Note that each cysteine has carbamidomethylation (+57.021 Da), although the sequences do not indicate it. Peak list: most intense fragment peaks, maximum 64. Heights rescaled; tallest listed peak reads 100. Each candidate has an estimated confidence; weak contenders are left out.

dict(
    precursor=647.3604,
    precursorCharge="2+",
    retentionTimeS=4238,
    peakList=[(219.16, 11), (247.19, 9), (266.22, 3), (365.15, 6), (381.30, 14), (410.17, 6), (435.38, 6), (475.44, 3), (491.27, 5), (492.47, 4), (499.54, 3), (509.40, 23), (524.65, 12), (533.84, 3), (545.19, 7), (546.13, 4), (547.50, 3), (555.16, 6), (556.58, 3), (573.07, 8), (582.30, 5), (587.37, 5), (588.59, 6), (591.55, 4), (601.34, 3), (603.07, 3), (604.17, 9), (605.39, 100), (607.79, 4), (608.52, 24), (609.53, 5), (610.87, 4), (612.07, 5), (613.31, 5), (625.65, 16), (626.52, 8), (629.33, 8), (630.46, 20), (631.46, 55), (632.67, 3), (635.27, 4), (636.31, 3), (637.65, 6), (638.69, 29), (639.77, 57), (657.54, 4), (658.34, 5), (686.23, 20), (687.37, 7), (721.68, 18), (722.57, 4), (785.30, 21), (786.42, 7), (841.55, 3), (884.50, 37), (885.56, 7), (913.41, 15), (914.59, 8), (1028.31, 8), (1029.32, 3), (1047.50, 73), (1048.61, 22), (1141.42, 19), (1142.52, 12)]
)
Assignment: VFYYLVQDLK[Label:13C(6)] (firm, 99%)
Mods: a heavy SILAC label on K10
Formula: C58[13C]6H94N12O16
Precursor mass error: -3.8 ppm
Matched intensity: 48%
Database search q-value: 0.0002
Assignments: 266.22 -> y2 | 381.30 -> y3 | 509.40 -> y4 | 608.52 -> y5 | 884.50 -> y7 | 1047.50 -> y8 | 524.65 -> y8^2 | 247.19 -> b2 | 410.17 -> b3 | 573.07 -> b4 | 686.23 -> b5 | 785.30 -> b6 | 913.41 -> b7 | 1028.31 -> b8 | 1141.42 -> b9 | 491.27 -> y4-H2O | 555.16 -> b4-H2O | 219.16 -> a2 | 545.19 -> a4 | 658.34 -> a5 | 609.53 -> y5 M+1 | 687.37 -> b5 M+1 | 786.42 -> b6 M+1 | 885.56 -> y7 M+1 | 914.59 -> b7 M+1 | 1029.32 -> b8 M+1 | 1048.61 -> y8 M+1 | 1142.52 -> b9 M+1

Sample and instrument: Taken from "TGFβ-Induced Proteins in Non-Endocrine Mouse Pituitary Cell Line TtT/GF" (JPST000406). The sample material stems from Mus musculus. Recorded for this sample: strain: TtT/GF; material: cultured cells; silac mix: vehicle (light) and TGFβ (heavy); fraction: fraction 11. Protein digestion was performed with trypsin. Analysis was carried out on LTQ Orbitrap. The fragment scans are low resolution (about ±0.5 m/z).